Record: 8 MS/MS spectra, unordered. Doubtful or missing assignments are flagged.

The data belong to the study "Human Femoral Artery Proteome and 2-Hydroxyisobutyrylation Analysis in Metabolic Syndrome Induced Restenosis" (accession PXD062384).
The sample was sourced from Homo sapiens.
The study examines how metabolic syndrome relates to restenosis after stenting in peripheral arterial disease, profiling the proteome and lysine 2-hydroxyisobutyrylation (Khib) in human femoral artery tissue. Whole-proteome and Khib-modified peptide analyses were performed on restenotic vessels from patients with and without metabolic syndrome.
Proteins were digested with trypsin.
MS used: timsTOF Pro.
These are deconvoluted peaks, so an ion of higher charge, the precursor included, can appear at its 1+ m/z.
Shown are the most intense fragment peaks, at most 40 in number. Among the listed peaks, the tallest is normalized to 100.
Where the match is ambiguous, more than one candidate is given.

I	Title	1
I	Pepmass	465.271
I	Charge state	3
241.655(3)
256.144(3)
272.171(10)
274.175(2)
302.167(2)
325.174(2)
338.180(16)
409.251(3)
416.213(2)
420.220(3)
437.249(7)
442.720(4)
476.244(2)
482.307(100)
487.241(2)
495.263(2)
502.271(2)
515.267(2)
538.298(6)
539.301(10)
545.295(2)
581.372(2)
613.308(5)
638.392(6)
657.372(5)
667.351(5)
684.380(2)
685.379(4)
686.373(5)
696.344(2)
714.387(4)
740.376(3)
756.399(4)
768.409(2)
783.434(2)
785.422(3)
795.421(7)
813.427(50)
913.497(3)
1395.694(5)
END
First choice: TVHVTFAGVPIPR (near certain, 99%)
Explained intensity: 76%
Bonds covered: 8 of 12
From protein: Filamin-A (FLNA, P21333)
Order not fixed by the main ion series: T1-H3, P10-I11, P12-R13
Ion assignments: y2 272.171, y4 482.307, y4(2+) 241.655, y5 581.372, y6 638.392, b3 338.180, b4 437.249, b5 538.298, b6 685.379, b7 756.399, b8 813.427, b6-H2O 667.351, b8-H2O 795.421, a4 409.251, a6 657.372, a8 785.422

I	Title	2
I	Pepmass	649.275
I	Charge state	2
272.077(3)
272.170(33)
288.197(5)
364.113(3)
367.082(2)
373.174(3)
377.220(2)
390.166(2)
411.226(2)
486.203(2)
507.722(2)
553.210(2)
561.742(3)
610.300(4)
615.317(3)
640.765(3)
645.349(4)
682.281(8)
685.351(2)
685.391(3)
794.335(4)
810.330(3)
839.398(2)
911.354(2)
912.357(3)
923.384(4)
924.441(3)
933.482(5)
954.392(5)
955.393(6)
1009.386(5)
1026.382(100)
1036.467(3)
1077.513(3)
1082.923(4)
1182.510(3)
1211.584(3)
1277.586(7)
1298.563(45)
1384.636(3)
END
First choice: none found

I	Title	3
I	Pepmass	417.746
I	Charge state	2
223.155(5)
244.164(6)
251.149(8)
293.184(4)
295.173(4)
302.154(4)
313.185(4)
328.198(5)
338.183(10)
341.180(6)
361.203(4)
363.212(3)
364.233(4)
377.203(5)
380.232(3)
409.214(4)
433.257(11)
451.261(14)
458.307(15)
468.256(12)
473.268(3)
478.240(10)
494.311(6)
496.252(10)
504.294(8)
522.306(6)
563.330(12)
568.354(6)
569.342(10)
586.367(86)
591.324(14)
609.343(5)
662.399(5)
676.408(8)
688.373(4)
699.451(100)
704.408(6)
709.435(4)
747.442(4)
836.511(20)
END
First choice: SAS[-18.0106]LHLPK (long shot, 35%)
Ion assignments: y2 244.164, y4 494.311, y6 676.408, y7 747.442, b4 341.180, b5 478.240, b6 591.324, b7 688.373, a4 313.185, a6 563.330

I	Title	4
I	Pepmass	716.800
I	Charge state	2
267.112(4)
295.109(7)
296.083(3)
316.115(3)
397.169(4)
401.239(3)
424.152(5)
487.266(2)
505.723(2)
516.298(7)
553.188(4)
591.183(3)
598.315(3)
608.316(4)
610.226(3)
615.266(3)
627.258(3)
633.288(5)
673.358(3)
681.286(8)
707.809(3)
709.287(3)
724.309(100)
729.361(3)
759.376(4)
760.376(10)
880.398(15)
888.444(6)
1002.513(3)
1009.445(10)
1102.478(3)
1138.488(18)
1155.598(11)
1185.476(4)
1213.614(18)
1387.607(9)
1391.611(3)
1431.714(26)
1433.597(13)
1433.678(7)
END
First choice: YMEEGVPYC[+57.0215]ER (near certain, 99%)
Explained intensity: 50%
Bonds covered: 6 of 10
From protein: PDZ and LIM domain protein 7 (PDLIM7, Q9NR12)
Order not fixed by the main ion series: Y1-M2, Y8-R11
Ion assignments: y4 627.258, y5 724.309, y7 880.398, y8 1009.445, y9 1138.488, b2 295.109, b3 424.152, b4 553.188, b5 610.226, b6 709.287, a2 267.112, int(EEG) 316.115

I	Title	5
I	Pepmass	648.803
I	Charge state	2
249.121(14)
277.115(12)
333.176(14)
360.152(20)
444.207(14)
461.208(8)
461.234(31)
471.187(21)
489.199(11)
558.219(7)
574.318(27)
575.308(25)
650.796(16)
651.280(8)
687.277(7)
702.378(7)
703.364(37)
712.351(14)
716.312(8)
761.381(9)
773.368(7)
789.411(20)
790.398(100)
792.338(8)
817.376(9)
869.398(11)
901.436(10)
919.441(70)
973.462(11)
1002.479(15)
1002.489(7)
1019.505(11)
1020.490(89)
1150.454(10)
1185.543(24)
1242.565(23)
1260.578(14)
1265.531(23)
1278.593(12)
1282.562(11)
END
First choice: EFTESQ[+0.9840]LQEGK (very likely, 85%) or EFTESQLQ[+0.9840]EGK (long shot, 5%)
Localization is not certain.
Explained intensity: 59%
Bonds covered: 7 of 10
From protein: Transgelin (TAGLN, Q01995)
Order not fixed by the main ion series: E1-F2, E9-K11
Ion assignments for the leading candidate: y3 333.176, y4 461.234, y5 574.318, y6 703.364, y7 790.398, y8 919.441, y9 1020.490, b2 277.115, y4-NH3 444.207, y7-NH3 773.368, y8-H2O 901.436, y9-H2O 1002.479, b3-H2O 360.152, b4-H2O 489.199, a2 249.121

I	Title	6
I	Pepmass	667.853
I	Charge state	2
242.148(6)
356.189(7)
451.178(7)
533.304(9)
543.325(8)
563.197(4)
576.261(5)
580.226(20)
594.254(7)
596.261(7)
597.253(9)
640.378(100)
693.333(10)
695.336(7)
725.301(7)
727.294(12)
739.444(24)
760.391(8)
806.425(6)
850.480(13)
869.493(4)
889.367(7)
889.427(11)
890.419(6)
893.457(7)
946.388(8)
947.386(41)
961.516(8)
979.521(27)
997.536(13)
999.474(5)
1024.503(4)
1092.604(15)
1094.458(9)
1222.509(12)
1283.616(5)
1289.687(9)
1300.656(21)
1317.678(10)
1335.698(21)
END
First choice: NQLEE[-18.0106]VPSALPR (very likely, 85%)
Explained intensity: 41%
Bonds covered: 6 of 11
From protein: Prolargin (PRELP, P51888)
Order not fixed by the main ion series: N1-Q2, S8-R12
Ion assignments: y5 543.325, y6 640.378, y7 739.444, y8 850.480, y9 979.521, y10 1092.604, b3 356.189, b6 695.336, y9-H2O 961.516, int(QL) 242.148

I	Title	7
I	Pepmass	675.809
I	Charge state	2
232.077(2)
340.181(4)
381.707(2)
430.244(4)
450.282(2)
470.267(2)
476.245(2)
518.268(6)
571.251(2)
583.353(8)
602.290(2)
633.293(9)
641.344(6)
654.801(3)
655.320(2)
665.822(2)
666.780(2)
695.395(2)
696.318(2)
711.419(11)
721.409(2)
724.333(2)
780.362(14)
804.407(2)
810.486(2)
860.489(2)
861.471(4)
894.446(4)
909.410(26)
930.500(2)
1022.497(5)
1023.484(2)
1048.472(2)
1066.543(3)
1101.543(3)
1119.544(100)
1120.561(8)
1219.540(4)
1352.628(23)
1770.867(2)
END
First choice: CQPIEFDATGNR (near certain, 99%)
Explained intensity: 58%
Bonds covered: 6 of 11
From protein: Integrin alpha-V (ITGAV, P06756)
Order not fixed by the main ion series: C1-Q2, A8-R12
Ion assignments: y5 518.268, y6 633.293, y7 780.362, y8 909.410, y9 1022.497, y10 1119.544, b2 232.077, b5 571.251, y10-H2O 1101.543

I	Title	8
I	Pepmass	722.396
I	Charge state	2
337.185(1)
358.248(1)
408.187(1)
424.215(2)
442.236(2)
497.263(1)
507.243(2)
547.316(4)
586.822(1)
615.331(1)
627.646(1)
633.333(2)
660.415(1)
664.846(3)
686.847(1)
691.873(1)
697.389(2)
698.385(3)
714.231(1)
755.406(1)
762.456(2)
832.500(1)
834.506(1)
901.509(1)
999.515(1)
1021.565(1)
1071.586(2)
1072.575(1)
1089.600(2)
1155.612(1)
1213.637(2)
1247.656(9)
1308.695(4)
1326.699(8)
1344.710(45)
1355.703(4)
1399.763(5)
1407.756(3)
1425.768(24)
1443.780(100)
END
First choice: VPGTSTS[-18.0106]ATLTGLTR (likely, 65%) or VPGTST[-18.0106]SATLTGLTR (long shot, 15%) or VPGTSTSAT[-18.0106]LTGLTR (long shot, 5%)
Localization is not certain.
From protein: Fibronectin (FN1, P02751)
Ion assignments for the leading candidate: y5 547.316, y6 660.415, y8 832.500, y9 901.509, y11 1089.600, y13 1247.656, y14 1344.710, b5 442.236, y11-H2O 1071.586, y11-NH3 1072.575, y12-H2O(2+) 586.822, y13-H2O(2+) 615.331, y14-H2O 1326.699, b4-H2O 337.185, b5-H2O 424.215, precursor 1443.780